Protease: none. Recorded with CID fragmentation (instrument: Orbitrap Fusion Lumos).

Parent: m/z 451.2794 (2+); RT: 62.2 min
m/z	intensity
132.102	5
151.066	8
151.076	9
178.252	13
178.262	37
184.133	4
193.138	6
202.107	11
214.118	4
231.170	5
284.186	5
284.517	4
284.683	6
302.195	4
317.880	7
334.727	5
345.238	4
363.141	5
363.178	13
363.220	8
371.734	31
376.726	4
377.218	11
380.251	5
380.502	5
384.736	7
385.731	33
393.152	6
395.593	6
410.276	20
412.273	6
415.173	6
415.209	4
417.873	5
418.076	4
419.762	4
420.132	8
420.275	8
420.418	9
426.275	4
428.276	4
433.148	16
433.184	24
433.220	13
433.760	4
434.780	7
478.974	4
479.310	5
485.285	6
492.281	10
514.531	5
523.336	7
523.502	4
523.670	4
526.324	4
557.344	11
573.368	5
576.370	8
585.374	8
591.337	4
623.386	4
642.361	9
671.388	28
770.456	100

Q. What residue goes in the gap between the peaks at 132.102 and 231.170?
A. The peaks are 99.068 apart, matching valine (V) with residue mass 99.068.

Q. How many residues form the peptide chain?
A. Peptide length = 8 residues.

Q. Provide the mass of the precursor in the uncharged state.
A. Neutral mass = 2 × (m/z − 1.00728) = 900.544 Da.

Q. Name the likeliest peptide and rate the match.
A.
  KPALFNVL, probability 95%

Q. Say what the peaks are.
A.
* 770.456 = b7+
* 385.731 = b7++
* 671.388 = b6+
* 410.276 = b4+
* 377.218 = b7-NH3++
* 557.344 = b5+
* 492.281 = y4+
* 642.361 = PALFNV internal
* 132.102 = y1+
* 231.170 = y2+
* 376.726 = b7-H2O++

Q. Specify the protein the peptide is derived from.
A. Pre-B-cell leukemia transcription factor 1 (PBX1, P40424), residues 74 to 81.

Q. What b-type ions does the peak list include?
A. b4, b5, b6 and b7.

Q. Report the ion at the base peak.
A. The peak at m/z 770.456 belongs to b7+, i.e. the first 7 residues (KPALFNV), charge 1+.

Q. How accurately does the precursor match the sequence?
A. By calculation the m/z is 451.2789, which means an error of +1.1 ppm.